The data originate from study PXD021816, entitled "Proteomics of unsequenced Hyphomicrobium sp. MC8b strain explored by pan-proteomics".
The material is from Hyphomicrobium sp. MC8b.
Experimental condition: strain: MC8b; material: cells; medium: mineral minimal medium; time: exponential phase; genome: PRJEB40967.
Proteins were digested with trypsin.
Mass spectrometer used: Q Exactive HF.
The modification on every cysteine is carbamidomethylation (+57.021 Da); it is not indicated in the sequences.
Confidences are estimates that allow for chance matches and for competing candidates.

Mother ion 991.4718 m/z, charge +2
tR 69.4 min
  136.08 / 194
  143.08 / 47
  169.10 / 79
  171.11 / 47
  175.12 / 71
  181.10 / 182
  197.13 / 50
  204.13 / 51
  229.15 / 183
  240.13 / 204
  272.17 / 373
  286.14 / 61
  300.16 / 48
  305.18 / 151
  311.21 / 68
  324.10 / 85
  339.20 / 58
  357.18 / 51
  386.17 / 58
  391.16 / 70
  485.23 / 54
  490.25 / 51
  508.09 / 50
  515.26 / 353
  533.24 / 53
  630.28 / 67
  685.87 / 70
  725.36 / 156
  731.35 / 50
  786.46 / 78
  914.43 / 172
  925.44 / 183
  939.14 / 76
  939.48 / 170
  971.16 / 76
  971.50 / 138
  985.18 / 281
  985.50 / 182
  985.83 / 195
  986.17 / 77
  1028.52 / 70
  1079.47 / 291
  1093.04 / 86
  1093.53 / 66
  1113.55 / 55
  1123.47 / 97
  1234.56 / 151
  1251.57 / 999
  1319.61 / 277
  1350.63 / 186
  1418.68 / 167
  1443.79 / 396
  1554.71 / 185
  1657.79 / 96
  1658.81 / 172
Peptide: AAVDAGFVPNDWQVGQTGK plus a sodium ion in place of a proton (+21.982 Da), site not determined (90%)
Fragment ions:
  136.08 / 194 [unassigned]
  143.08 / 47 [b2]
  169.10 / 79 [unassigned]
  171.11 / 47 [unassigned]
  175.12 / 71 [unassigned]
  181.10 / 182 [unassigned]
  197.13 / 50 [unassigned]
  204.13 / 51 [y2]
  229.15 / 183 [unassigned]
  240.13 / 204 [unassigned]
  272.17 / 373 [unassigned]
  286.14 / 61 [internal AVD]
  300.16 / 48 [unassigned]
  305.18 / 151 [y3]
  311.21 / 68 [unassigned]
  324.10 / 85 [unassigned]
  339.20 / 58 [unassigned]
  357.18 / 51 [b4]
  386.17 / 58 [unassigned]
  391.16 / 70 [internal DAGF]
  485.23 / 54 [b6]
  490.25 / 51 [unassigned]
  508.09 / 50 [unassigned]
  515.26 / 353 [unassigned]
  533.24 / 53 [unassigned]
  630.28 / 67 [unassigned]
  685.87 / 70 [unassigned]
  725.36 / 156 [unassigned]
  731.35 / 50 [unassigned]
  786.46 / 78 [unassigned]
  914.43 / 172 [unassigned]
  925.44 / 183 [b10-17]
  939.14 / 76 [unassigned]
  939.48 / 170 [unassigned]
  971.16 / 76 [unassigned]
  971.50 / 138 [unassigned]
  985.18 / 281 [unassigned]
  985.50 / 182 [unassigned]
  985.83 / 195 [unassigned]
  986.17 / 77 [unassigned]
  1028.52 / 70 [unassigned]
  1079.47 / 291 [b11]
  1093.04 / 86 [unassigned]
  1093.53 / 66 [unassigned]
  1113.55 / 55 [unassigned]
  1123.47 / 97 [unassigned]
  1234.56 / 151 [y11-17]
  1251.57 / 999 [y11]
  1319.61 / 277 [unassigned]
  1350.63 / 186 [y12]
  1418.68 / 167 [unassigned]
  1443.79 / 396 [unassigned]
  1554.71 / 185 [y14]
  1657.79 / 96 [unassigned]
  1658.81 / 172 [unassigned]